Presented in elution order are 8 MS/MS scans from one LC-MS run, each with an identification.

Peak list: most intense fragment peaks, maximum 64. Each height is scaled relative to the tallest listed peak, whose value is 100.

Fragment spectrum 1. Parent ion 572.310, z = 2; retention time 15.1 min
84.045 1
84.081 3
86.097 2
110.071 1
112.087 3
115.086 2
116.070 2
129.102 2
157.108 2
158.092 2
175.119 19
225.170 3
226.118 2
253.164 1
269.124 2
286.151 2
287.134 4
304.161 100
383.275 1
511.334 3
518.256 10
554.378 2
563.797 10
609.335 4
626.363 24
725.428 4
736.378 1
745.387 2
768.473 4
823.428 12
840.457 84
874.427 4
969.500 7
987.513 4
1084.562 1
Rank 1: RLLQDVDER
Confidence in the match: almost certain
Alternative assignments: -
Marked peaks:
304.161  y2
840.457  b7
626.363  b5
175.119  y1
823.428  b7-NH3
563.797  p-NH3++
518.256  y4
969.500  b8
987.513  y8
609.335  b5-NH3
725.428  b6
287.134  y2-NH3
874.427  y7
112.087  imm R-NH3
511.334  b4
157.108  y1-H2O
158.092  y1-NH3
86.097  imm L/I
286.151  y2-H2O
84.045  imm E-H2O
383.275  b3
253.164  b2-NH3

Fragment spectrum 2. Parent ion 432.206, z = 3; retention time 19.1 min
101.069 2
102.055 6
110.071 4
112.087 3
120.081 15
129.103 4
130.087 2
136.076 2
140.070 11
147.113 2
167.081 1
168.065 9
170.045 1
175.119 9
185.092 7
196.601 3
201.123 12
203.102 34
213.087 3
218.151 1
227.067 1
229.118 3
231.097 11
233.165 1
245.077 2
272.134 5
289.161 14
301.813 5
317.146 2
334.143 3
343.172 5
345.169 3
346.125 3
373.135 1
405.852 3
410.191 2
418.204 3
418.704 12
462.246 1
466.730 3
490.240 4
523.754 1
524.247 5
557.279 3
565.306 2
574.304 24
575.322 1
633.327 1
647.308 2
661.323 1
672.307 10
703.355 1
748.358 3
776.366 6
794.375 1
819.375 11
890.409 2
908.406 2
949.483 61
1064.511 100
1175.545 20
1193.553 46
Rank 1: TEDLFDRENR
Confidence in the match: almost certain
Alternative assignments: -
Marked peaks:
1064.511  y8
949.483  y7
1193.553  y9
203.102  a2
574.304  y4
1175.545  y9-H2O
120.081  imm F
289.161  y2
418.704  y6++
201.123  int(DL-CO)
819.375  y6-NH3
231.097  b2
672.307  y5-NH3
175.119  y1
102.055  imm E
524.247  y8-NH3++
272.134  y2-NH3
229.118  int(DL)
345.169  y5++
557.279  y4-NH3
346.125  b3
418.204  y3
466.730  y7-NH3++
213.087  b2-H2O
112.087  imm R-NH3
245.077  int(ED)
410.191  y6-NH3++
523.754  y8-H2O++
227.067  int(ED-H2O)

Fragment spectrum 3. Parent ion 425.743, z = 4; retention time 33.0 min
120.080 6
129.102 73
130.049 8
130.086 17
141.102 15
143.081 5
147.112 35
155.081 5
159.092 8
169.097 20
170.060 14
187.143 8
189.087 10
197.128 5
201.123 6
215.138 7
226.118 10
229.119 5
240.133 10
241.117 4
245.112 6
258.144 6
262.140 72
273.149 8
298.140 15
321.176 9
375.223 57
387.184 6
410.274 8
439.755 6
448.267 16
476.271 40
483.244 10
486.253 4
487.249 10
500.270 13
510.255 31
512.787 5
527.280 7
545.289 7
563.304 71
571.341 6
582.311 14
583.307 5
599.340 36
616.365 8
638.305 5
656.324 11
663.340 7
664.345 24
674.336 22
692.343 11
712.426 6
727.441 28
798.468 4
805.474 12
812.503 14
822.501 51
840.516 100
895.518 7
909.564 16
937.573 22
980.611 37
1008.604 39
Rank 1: KEELVKIPAESTLDK
Confidence in the match: almost certain
Alternative assignments: -
Marked peaks:
840.516  b7
129.102  y1-H2O
262.140  y2
563.304  y5
375.223  y3
822.501  b7-H2O
476.271  y4
1008.604  b9
980.611  a9
599.340  b5
147.112  y1
727.441  b6
674.336  y6-H2O
937.573  b8
169.097  int(PA)
130.086  y1-NH3
141.102  int(PA-CO)
298.140  int(PAE)
582.311  b5-NH3
500.270  b4
692.343  y6
483.244  b4-NH3
240.133  b2-H2O
189.087  int(ST)
273.149  y5-H2O++
410.274  int(KIPA)
187.143  int(TL-CO)
215.138  int(TL)
545.289  y5-H2O
258.144  b2
387.184  b3
571.341  a5
245.112  y2-NH3
201.123  int(LD-CO)
229.119  int(LD)
197.128  int(TL-H2O)
241.117  b2-NH3

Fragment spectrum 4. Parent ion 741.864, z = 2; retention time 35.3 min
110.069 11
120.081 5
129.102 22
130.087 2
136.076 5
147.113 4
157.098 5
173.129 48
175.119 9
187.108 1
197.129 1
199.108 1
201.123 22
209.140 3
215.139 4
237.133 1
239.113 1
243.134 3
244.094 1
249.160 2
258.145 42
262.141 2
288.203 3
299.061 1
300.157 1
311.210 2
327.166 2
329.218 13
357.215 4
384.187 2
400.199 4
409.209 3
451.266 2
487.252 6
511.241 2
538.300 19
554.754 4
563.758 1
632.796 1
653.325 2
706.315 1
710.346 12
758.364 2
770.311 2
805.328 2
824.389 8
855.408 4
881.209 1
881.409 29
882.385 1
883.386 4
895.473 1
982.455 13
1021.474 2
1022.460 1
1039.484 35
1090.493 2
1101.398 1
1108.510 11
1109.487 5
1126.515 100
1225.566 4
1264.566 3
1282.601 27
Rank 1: SIGVSGTGNGDSYLR
Confidence in the match: almost certain
Alternative assignments: -
Marked peaks:
1126.515  y11
173.129  a2
258.145  b3
1039.484  y10
881.409  y8
1282.601  y13
129.102  int(GV-CO)
201.123  b2
538.300  y4
329.218  a4
982.455  y9
710.346  y6
1108.510  y11-H2O
175.119  y1
824.389  y7
136.076  imm Y
157.098  int(GV)
1109.487  y11-NH3
357.215  b4
1225.566  y12
554.754  y11-H2O++
288.203  y2
653.325  y5
451.266  y3
1021.474  y10-H2O
511.241  y10-H2O++
632.796  y13-H2O++
563.758  y11++
1022.460  y10-NH3
187.108  int(VS)

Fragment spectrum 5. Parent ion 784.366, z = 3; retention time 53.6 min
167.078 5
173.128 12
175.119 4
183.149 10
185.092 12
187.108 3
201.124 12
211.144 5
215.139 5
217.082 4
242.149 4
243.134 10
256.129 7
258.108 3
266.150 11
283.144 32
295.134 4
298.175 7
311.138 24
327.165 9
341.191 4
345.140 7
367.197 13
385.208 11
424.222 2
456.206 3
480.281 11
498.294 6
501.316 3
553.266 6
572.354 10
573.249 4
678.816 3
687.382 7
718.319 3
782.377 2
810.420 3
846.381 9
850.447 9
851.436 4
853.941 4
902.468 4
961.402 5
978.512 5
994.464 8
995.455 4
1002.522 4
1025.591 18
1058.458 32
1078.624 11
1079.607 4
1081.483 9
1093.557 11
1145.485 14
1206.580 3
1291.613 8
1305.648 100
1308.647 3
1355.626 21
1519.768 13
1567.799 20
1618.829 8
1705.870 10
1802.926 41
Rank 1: FYLEVSEQPISPDGATM[Oxidation]EHGK
Confidence in the match: almost certain
Alternative assignments: -
Marked peaks:
1058.458  y10
283.144  a2
311.138  b2
1355.626  y13
1145.485  y11
846.381  y8
1081.483  y11-CH4SO
994.464  y10-CH4SO
298.175  int(PIS)
345.140  int(SEQ)
553.266  b4
961.402  y9
341.191  y3
573.249  y11++
187.108  y2-NH3
718.319  y6
782.377  y8-CH4SO
424.222  b3

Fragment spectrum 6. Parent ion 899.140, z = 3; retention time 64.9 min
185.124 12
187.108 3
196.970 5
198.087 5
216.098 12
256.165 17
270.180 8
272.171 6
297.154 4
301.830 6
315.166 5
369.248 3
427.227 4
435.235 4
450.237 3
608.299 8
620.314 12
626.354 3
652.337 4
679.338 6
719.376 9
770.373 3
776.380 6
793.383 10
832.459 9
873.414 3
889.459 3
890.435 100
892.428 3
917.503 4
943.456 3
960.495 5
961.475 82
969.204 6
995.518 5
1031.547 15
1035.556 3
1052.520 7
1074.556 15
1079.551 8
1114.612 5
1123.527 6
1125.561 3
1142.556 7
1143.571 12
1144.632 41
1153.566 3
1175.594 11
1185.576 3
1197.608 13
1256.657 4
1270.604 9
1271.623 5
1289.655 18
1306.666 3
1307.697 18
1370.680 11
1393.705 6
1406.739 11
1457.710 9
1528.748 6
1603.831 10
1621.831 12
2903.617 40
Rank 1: AIALEGAKYNIYVNTIAPNAGTAMTK
Confidence in the match: almost certain
Alternative assignments: -
Marked peaks:
890.435  y9
961.475  y10
1144.632  b11
1289.655  y13
1307.697  b12
256.165  b3
1074.556  y11
1031.547  b10
216.098  int(NT)
1621.831  b15
1175.594  y12
793.383  y8
1603.831  b15-H2O
608.299  y6
679.338  y7
198.087  int(NT-H2O)
1271.623  y13-H2O
315.166  int(VNT)
297.154  int(VNT-H2O)
917.503  b9
943.456  y10-H2O
626.354  b7
873.414  y9-NH3
369.248  b4
450.237  y4
Probably mixed in: AVVASNIM[Oxidation]YIVGQYPR/2 at m/z 898.97, with b3 270.180, y2 272.171, y3 435.235, y5 620.314, y6 719.376, y7 832.459, y9 1142.556

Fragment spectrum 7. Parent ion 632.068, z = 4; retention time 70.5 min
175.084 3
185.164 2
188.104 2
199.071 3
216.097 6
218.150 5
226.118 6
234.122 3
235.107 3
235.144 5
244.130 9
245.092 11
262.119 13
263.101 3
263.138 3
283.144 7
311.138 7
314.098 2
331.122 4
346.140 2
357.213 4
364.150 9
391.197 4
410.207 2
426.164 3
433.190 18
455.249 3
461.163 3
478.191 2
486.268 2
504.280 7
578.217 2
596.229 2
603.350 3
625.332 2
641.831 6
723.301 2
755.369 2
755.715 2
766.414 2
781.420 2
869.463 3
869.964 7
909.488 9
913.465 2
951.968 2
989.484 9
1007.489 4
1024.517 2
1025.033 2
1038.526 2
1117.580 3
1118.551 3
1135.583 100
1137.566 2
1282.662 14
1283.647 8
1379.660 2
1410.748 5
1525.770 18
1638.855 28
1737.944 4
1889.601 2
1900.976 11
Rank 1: FNTDFYVLDKFPEGARPFYAK
Confidence in the match: almost certain
Alternative assignments: -
Marked peaks:
1135.583  y10
1638.855  y14
1525.770  y13
1282.662  y11
262.119  b2
245.092  b2-NH3
1900.976  y16
244.130  int(DK)
364.150  int(TDF)
909.488  y8
504.280  int(LDKF)
311.138  int(FY)
283.144  int(FY-CO)
216.097  int(NT)
641.831  y11++
235.144  int(YV-CO)
1410.748  y12
218.150  y2
391.197  int(DKF)
357.213  int(LDK)
331.122  int(NTD)
1737.944  y15
235.107  int(YA)
263.101  int(DF)
1118.551  y10-NH3
426.164  int(DFY)
455.249  y8++
234.122  a2
869.463  y15++
263.138  int(YV)
461.163  b4-NH3
1117.580  y10-H2O
410.207  int(FYV)
1038.526  y9
1024.517  y17++
755.369  y19+++
188.104  int(NT-CO)
625.332  y5
781.420  y6
346.140  b3-NH3
478.191  b4

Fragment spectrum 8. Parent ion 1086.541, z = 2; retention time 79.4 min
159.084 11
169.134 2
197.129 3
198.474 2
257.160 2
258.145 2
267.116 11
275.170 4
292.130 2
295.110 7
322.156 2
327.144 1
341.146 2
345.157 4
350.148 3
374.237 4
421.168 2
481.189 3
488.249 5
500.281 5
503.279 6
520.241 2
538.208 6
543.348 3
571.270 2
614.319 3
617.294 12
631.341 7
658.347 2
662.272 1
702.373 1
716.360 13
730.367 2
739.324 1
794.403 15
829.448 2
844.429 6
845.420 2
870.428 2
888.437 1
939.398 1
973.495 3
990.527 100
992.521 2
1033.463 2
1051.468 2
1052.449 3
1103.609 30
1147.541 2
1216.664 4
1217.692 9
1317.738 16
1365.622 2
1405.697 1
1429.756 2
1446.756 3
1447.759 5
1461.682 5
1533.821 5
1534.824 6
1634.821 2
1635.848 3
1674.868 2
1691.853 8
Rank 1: MYWGTSETLLPVYQEVQK
Confidence in the match: almost certain
Alternative assignments: -
Marked peaks:
990.527  y8
1103.609  y9
1317.738  y11
794.403  y6
716.360  int(PVYQEV)
617.294  int(PVYQE)
267.116  a2
1691.853  y15
631.341  y5
295.110  b2
503.279  y4
538.208  b4
1534.824  y13 13C
488.249  int(PVYQ)
1533.821  y13
1447.759  y12 13C
345.157  int(WGT)
374.237  y3
275.170  y2
1446.756  y12
350.148  int(YW)
614.319  y5-NH3
973.495  y8-NH3
197.129  int(PV)
481.189  b3
169.134  int(PV-CO)
257.160  y2-H2O
1429.756  y12-NH3
258.145  y2-NH3
1051.468  b9-H2O
322.156  int(YW-CO)
1674.868  y15-NH3
421.168  int(YQE)
520.241  int(VYQE)
292.130  int(YQ)
327.144  int(WGT-H2O)

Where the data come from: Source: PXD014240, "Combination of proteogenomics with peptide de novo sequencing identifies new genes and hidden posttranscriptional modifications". The sample analysed here came from Sordaria macrospora. Sample details: strain: R19027 (wild type); genotype: wild type; genome: PRJNA391581; material: mycelium; time: 7 days; medium: BMM liquid medium; method: trypsin digestion, pH 8. Proteins were digested with trypsin.